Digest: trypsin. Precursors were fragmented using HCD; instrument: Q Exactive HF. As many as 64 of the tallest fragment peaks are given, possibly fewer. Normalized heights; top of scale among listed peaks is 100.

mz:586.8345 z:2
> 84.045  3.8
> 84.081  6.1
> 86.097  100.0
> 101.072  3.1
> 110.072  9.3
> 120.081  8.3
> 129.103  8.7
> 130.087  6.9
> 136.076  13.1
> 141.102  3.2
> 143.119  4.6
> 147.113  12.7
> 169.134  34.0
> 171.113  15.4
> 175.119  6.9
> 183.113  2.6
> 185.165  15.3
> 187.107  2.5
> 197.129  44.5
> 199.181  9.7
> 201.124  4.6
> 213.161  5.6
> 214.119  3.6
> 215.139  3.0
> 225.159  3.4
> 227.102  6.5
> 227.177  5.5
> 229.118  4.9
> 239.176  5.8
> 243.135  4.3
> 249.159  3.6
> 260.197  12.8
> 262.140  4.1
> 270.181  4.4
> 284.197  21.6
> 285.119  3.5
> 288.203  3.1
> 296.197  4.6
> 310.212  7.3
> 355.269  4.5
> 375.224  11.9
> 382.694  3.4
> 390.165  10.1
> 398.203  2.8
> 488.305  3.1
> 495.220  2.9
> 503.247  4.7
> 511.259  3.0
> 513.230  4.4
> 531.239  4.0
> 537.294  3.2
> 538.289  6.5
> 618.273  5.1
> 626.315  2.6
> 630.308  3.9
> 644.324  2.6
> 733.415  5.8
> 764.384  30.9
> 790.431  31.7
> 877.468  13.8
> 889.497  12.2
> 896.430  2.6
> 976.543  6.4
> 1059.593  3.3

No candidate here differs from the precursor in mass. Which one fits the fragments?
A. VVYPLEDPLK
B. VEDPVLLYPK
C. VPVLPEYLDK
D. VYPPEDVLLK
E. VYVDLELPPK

C fits best.

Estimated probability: 99%
Labelled peaks: 147.113: y1, 262.140: y2, 375.224: y3, 538.289: y4, 764.384: y6, 382.694: y6^2, 877.468: y7, 976.543: y8, 537.294: y9^2, 197.129: b2, 296.197: b3, 129.103: y1-H2O, 130.087: y1-NH3, 169.134: a2, 185.165: int VL-CO, 201.124: int LD-CO, 213.161: int VL, 227.102: int PE, 229.118: int LD, 310.212: int PVL, 390.165: int PEY, 503.247: int LPEY, 618.273: int PEYLD, 84.045: immonium E-H2O, 84.081: immonium K-NH3, 86.097: immonium L/I, 136.076: immonium Y
Probable second peptide in the scan: LGLVGGSTIDIK (2+, m/z 586.85): 171.113: b2, 260.197: y2, 284.197: b3, 488.305: y4, 733.415: y7, 790.431: y8, 889.497: y9